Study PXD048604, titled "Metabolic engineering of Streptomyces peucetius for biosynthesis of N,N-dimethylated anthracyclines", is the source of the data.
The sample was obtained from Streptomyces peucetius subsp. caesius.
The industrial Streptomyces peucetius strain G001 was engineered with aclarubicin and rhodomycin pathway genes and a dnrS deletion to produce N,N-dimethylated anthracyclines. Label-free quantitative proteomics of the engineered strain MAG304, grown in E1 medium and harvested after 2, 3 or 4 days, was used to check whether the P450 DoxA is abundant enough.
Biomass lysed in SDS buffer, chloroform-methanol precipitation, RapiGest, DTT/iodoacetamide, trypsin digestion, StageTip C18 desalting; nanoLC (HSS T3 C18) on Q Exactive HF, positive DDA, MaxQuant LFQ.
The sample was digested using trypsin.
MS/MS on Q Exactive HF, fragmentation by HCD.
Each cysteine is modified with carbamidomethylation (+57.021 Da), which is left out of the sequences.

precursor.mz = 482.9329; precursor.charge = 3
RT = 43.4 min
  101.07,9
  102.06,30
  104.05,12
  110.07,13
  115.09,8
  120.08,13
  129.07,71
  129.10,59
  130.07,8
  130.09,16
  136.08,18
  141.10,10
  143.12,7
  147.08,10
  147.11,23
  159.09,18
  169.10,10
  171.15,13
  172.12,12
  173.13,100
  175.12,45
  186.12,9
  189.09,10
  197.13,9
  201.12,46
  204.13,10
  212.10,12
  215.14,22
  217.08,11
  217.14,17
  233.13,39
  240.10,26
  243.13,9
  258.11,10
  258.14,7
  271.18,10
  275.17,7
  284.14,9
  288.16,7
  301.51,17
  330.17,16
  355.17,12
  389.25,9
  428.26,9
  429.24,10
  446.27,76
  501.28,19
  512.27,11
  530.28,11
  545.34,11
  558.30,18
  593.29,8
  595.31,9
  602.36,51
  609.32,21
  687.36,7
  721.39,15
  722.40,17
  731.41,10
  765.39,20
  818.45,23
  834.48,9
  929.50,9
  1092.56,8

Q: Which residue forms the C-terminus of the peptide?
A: The residue is arginine (R).

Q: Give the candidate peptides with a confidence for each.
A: TVSLEVSEGVGTIR 0.99

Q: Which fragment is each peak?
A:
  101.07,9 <unknown>
  102.06,30 <imm(E)>
  104.05,12 <unknown>
  110.07,13 <unknown>
  115.09,8 <unknown>
  120.08,13 <unknown>
  129.07,71 <unknown>
  129.10,59 <unknown>
  130.07,8 <unknown>
  130.09,16 <unknown>
  136.08,18 <unknown>
  141.10,10 <unknown>
  143.12,7 <unknown>
  147.08,10 <unknown>
  147.11,23 <unknown>
  159.09,18 <unknown>
  169.10,10 <unknown>
  171.15,13 <unknown>
  172.12,12 <unknown>
  173.13,100 <a2>
  175.12,45 <y1>
  186.12,9 <y3-H2O(2+)>
  189.09,10 <unknown>
  197.13,9 <unknown>
  201.12,46 <b2>
  204.13,10 <unknown>
  212.10,12 <unknown>
  215.14,22 <unknown>
  217.08,11 <unknown>
  217.14,17 <unknown>
  233.13,39 <unknown>
  240.10,26 <unknown>
  243.13,9 <unknown>
  258.11,10 <unknown>
  258.14,7 <internal-VGT>
  271.18,10 <y2-NH3>
  275.17,7 <unknown>
  284.14,9 <unknown>
  288.16,7 <b3>
  301.51,17 <unknown>
  330.17,16 <internal-SLE>
  355.17,12 <unknown>
  389.25,9 <y3>
  428.26,9 <y4-H2O>
  429.24,10 <y4-NH3>
  446.27,76 <y4>
  501.28,19 <unknown>
  512.27,11 <b5-H2O>
  530.28,11 <b5>
  545.34,11 <y5>
  558.30,18 <unknown>
  593.29,8 <unknown>
  595.31,9 <unknown>
  602.36,51 <y6>
  609.32,21 <unknown>
  687.36,7 <unknown>
  721.39,15 <unknown>
  722.40,17 <unknown>
  731.41,10 <y7>
  765.39,20 <unknown>
  818.45,23 <y8>
  834.48,9 <unknown>
  929.50,9 <unknown>
  1092.56,8 <unknown>

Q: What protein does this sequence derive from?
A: Enoyl-CoA hydratase-related protein (OGH68_25760, A0ABY6IED3), residues 2 to 15.

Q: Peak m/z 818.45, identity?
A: The peak at m/z 818.45 belongs to y8, i.e. the last 8 residues (SEGVGTIR), charge 1+.

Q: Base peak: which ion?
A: That peak, m/z 173.13, is a2: the first 2 residues (TV), charge 1+, minus CO.